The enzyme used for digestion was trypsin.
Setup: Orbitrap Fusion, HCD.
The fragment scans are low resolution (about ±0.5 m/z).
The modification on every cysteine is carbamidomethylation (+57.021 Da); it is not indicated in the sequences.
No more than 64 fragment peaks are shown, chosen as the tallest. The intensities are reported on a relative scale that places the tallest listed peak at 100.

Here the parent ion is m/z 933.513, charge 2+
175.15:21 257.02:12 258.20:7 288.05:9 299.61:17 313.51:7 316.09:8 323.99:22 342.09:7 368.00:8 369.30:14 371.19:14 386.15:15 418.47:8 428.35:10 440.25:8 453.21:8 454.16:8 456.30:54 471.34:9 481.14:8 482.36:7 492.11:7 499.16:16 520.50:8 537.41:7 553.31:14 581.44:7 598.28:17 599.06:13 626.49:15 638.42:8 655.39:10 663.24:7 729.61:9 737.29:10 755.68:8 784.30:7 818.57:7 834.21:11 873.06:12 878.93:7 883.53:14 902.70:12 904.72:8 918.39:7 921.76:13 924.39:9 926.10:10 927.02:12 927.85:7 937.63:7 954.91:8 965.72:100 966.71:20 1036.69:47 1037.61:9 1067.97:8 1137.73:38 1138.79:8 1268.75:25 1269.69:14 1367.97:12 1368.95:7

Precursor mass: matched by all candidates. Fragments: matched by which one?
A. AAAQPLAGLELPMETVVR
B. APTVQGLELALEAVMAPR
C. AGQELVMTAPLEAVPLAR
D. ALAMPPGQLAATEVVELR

The answer is C.

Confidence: almost certain
Fragment matches:
175.15 y1
456.30 y4
626.49 y6
755.68 y7
965.72 y9
1036.69 y10
1137.73 y11
1268.75 y12
1367.97 y13
257.02 b3
386.15 b4
499.16 b5
598.28 b6
729.61 b7
537.41 y5-H2O
368.00 b4-H2O
369.30 b4-NH3
481.14 b5-H2O
581.44 b6-NH3
883.53 b9-H2O
471.34 a5
924.39 prec-H2O++
966.71 y9 iso1
1037.61 y10 iso1
1138.79 y11 iso1
1269.69 y12 iso1
1368.95 y13 iso1